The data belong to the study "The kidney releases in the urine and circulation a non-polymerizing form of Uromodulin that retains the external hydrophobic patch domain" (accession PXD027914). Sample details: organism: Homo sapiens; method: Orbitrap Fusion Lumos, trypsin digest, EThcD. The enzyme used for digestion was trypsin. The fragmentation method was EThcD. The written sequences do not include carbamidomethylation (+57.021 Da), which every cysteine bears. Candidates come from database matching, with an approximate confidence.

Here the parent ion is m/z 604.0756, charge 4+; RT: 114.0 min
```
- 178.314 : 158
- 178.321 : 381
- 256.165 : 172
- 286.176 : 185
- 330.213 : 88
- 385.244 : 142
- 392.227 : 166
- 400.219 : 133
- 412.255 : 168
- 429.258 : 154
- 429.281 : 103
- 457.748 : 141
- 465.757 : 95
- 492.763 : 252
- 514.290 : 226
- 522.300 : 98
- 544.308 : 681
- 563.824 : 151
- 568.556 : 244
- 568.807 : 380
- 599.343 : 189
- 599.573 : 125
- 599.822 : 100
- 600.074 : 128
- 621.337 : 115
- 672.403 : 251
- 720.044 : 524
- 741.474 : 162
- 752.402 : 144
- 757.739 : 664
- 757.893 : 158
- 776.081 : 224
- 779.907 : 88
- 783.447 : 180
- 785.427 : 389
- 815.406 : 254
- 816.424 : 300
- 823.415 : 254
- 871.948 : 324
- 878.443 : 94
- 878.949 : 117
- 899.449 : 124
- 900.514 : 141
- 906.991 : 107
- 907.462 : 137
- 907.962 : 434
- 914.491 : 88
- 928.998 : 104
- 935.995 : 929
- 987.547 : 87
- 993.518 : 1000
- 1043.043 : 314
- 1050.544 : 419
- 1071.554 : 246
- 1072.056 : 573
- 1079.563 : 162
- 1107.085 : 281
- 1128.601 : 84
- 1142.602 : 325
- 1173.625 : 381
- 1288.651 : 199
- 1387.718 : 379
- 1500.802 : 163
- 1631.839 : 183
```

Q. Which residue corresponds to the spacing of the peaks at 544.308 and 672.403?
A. For a gap of 128.095, the match is lysine (K), with residue mass 128.095.

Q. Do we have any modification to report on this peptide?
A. No, none.

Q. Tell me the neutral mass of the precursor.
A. Subtract 1.00728 from the m/z and multiply the result by 4: 2412.273 Da.

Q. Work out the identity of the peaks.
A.
465.757  y8++
522.300  y9++ +L
823.415  y14++
1079.563  y19++
720.044  y19+++
757.739  y20+++ +L
568.556  y20++++
429.258  z4
783.447  z7 +KPE
392.227  z7++
914.491  z8 +M
457.748  z8++
514.290  z9++ +L
563.824  z10++ +V
621.337  z11++ +D
757.893  z13++ +SW
815.406  z14++ +D
935.995  z16++ +KI
1043.043  z18++ +VD
1071.554  z19++ +G
752.402  z20+++ +L
776.081  z21+++ +A
256.165  b3 +AAL
412.255  b5 +GV
330.213  c4
429.281  c5 +V
544.308  c6 +D
672.403  c7 +K
900.514  c9 +ID
987.547  c10 +S
1173.625  c11 +W
1288.651  c12 +D
1387.718  c13 +V
1500.802  c14 +L
1631.839  c15 +M
816.424  c15++
928.998  c17++ +KP
993.518  c18++ +E
1050.544  c19++ +N
1107.085  c20++ +I
1142.602  c21++ +A
599.573  parent-H2O++++
599.822  parent-NH3++++
400.219  int GVDK
568.807  y20++++ iso1
600.074  parent-NH3++++ iso1
1072.056  z19++ iso1

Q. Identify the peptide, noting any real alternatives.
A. AALGVDKIDSWDVLMKPENIAK (99%)